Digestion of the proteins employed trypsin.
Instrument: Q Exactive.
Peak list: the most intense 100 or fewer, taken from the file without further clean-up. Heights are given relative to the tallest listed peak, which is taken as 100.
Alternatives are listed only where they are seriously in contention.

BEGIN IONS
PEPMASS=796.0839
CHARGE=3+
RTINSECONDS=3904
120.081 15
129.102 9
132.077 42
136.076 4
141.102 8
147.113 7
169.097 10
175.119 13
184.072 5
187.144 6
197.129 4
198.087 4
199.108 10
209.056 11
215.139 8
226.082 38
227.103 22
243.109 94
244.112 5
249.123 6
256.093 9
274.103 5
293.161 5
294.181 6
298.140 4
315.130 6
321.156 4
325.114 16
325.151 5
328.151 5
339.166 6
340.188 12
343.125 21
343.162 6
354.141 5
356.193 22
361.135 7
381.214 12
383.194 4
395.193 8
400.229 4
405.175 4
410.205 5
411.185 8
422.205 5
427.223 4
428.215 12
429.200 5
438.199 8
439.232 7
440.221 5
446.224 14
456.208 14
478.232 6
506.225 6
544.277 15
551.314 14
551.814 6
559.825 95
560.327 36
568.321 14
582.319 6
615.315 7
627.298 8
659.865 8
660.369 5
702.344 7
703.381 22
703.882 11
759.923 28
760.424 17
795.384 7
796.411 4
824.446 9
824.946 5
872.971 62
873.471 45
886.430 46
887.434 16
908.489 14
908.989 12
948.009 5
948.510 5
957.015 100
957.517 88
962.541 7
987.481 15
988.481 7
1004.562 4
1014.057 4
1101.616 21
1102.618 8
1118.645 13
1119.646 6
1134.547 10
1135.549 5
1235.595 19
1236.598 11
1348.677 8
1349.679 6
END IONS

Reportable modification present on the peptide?
No, nothing to report.

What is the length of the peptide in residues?
Number of residues: 24.

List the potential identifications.
SDGTLPAPELSAEPPSLRPAPGAR
Est. probability: 0.99

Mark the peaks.
y1 = 175.119, internal DGT-H2O = 256.093, internal DGT = 274.103, internal APE = 298.140, internal PEL = 340.188, b4-H2O = 343.125, b4 = 361.135, internal PAPE = 395.193, y4 = 400.229, internal EPPS = 411.185, b5-H2O = 456.208, y11-NH3 2+ = 551.314, y11-NH3 2+ iso1 = 551.814, y11 2+ = 559.825, y11 2+ iso1 = 560.327, y6 = 568.321, internal PELSAE = 627.298, y13 2+ = 659.865, y13 2+ iso1 = 660.369, y14 2+ = 703.381, y14 2+ iso1 = 703.882, y15 2+ = 759.923, y15 2+ iso1 = 760.424, y16 2+ = 824.446, y16 2+ iso1 = 824.946, y17 2+ = 872.971, y17 2+ iso1 = 873.471, y18 2+ = 908.489, y18 2+ iso1 = 908.989, y19-H2O 2+ = 948.009, y19-H2O 2+ iso1 = 948.510, y19 2+ = 957.015, y19 2+ iso1 = 957.517, y10-NH3 = 1004.562, y11-NH3 = 1101.616, y11-NH3 iso1 = 1102.618, y11 = 1118.645, y11 iso1 = 1119.646

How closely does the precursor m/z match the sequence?
Expected m/z 796.0836; deviation +0.4 ppm.

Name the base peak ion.
Ion: y19 2+. m/z: 957.015. Corresponds to the last 19 residues (PAPELSAEPPSLRPAPGAR), charge 2+.

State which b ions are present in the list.
b4.